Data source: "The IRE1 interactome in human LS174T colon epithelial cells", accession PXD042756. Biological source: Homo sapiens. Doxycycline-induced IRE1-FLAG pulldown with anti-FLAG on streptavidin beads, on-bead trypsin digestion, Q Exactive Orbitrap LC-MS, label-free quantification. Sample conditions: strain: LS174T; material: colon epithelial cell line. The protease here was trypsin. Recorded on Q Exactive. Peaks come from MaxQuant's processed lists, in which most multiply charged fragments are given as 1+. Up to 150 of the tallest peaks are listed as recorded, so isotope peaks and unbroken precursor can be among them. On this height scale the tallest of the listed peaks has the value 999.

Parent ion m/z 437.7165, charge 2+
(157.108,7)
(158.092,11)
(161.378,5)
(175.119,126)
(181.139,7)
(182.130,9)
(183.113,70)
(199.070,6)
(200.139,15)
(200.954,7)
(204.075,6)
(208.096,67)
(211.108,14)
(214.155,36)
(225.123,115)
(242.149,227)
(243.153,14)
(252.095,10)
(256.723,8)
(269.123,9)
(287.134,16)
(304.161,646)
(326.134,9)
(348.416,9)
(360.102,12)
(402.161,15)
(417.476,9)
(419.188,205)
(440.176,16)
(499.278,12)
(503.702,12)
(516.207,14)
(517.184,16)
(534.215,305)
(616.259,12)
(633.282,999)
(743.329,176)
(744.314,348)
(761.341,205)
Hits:
- LQVDDER, 0.99
Chemical formula: C35H59N11O15
Precursor error: -0.9 ppm
Bond coverage: 6 of 6
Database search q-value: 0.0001
Protein: Myosin-9 (MYH9, P35579)
Taxon: Homo sapiens
Neutral mass: 873.418 Da
Peaks accounted for:
- 157.108: y1-H2O
- 158.092: y1-NH3
- 175.119: y1
- 214.155: a2
- 225.123: b2-NH3
- 242.149: b2
- 243.153: b2 M+1
- 287.134: y2-NH3
- 304.161: y2
- 360.102: int. DDE
- 402.161: y3-NH3
- 419.188: y3
- 516.207: y4-H2O
- 517.184: y4-NH3
- 534.215: y4
- 616.259: y5-NH3
- 633.282: y5
- 743.329: y6-H2O
- 744.314: y6-NH3
- 761.341: y6